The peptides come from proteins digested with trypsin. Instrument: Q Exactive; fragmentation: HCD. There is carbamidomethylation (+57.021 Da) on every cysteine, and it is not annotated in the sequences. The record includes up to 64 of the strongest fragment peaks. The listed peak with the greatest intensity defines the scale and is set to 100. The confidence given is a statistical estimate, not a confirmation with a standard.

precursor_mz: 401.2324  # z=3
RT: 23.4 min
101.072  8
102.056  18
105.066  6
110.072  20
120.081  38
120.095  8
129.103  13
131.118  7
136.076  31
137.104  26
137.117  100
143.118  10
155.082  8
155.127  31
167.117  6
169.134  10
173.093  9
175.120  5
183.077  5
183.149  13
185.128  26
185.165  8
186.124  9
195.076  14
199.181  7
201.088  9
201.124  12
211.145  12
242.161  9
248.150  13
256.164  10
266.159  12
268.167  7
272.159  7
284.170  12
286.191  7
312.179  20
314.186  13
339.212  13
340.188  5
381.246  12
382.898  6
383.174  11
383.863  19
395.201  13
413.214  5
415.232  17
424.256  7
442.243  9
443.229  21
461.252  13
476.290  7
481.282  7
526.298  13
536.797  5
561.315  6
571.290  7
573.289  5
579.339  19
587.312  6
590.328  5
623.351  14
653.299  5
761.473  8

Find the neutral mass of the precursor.
With 1.00728 as the proton mass, (m/z − 1.00728) × 3 = 1200.675 Da.

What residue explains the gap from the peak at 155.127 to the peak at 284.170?
The step is 129.043; glutamate (E) has residue mass 129.043 and matches it.

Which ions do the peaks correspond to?
- y1, 155.127
- y2, 284.170
- y3, 413.214
- y4, 526.298
- y5, 623.351
- y5^2, 312.179
- b2, 314.186
- b3, 443.229
- b4, 579.339
- y1-H2O, 137.117
- y2-H2O, 266.159
- y3-H2O, 395.201
- a2, 286.191
- a3, 415.232
- internal-PLE, 340.188
- immonium E, 102.056
- immonium F, 120.081

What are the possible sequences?
R[Label:13C(6)15N(4)]FEK[Label:13C(6)15N(2)]PLEEK[Label:13C(6)15N(2)], 99%

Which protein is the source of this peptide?
SERPINE1 mRNA-binding protein 1 (SERBP1, Q8NC51, Homo sapiens), residues 137 to 145.

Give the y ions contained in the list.
y1, y2, y3, y4 and y5.

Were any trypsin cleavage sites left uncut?
No.